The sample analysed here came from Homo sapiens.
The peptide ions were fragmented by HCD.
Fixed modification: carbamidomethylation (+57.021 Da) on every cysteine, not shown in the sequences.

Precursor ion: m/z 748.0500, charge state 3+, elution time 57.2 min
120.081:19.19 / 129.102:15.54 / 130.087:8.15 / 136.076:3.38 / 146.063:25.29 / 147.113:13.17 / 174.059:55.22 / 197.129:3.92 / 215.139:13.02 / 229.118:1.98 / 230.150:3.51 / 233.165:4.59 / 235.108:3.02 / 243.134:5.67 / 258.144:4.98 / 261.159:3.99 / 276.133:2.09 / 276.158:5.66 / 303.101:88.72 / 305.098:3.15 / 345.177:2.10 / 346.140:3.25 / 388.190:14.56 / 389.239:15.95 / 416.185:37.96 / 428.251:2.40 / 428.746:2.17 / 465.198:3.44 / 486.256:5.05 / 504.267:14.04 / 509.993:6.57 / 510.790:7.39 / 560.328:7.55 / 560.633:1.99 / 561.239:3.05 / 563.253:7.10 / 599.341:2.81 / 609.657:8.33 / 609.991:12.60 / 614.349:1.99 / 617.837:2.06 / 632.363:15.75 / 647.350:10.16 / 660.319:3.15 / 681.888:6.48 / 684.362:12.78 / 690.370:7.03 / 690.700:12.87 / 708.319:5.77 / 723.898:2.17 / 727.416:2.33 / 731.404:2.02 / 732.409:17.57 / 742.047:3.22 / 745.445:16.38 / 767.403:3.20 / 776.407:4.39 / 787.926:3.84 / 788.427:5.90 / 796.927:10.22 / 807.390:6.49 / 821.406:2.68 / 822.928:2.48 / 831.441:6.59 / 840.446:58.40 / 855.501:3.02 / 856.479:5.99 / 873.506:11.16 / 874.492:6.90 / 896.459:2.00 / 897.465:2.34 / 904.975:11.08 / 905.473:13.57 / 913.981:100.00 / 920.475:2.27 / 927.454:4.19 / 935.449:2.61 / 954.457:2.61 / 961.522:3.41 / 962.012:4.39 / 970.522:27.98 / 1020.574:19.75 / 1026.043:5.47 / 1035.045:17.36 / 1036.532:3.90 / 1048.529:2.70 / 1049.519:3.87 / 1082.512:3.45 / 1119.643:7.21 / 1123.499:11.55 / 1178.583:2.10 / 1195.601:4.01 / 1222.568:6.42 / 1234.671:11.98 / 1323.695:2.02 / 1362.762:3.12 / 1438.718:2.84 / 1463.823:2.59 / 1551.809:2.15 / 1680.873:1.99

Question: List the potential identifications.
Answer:
  [+42.0106]-MEIFSETKDVFQLKDLEK (confidence 0.99)

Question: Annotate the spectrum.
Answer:
ion	m/z
immonium F	120.081
y1-H2O	129.102
y1-NH3	130.087
a1	146.063
y1	147.113
b1	174.059
EI-CO internal	215.139
DL internal	229.118
TK internal	230.150
IF-CO internal	233.165
FS internal	235.108
EI internal	243.134
y2-H2O	258.144
IF internal	261.159
FQ internal	276.133
y2	276.158
b2	303.101
TKD internal	345.177
a3	388.190
y3	389.239
b3	416.185
y7-H2O(2+)	428.251
y7-NH3(2+)	428.746
FSET internal	465.198
y4-H2O	486.256
y4	504.267
y8(2+)	510.790
y9(2+)	560.328
b4	563.253
y15(3+)	609.657
y15(3+) iso1	609.991
y5-H2O	614.349
y10(2+)	617.837
y5	632.363
y16(3+)	647.350
y11(2+)	681.888
y17(3+)	690.370
y17(3+) iso1	690.700
y12-NH3(2+)	723.898
y12(2+)	732.409
precursor-H2O(3+)	742.047
y6	745.445
y13-H2O(2+)	787.926
y13-H2O(2+) iso1	788.427
y13(2+)	796.927
y14-H2O(2+)	831.441
y14(2+)	840.446
y7-H2O	855.501
y7-NH3	856.479
y7	873.506
y15-H2O(2+)	904.975
y15-NH3(2+)	905.473
y15(2+)	913.981
b15(2+)	927.454
y16-H2O(2+)	961.522
y16-NH3(2+)	962.012
y16(2+)	970.522
y8	1020.574
y17-H2O(2+)	1026.043
y17(2+)	1035.045
y9	1119.643
b9	1123.499
b10	1222.568
y10	1234.671
y11	1362.762
y12	1463.823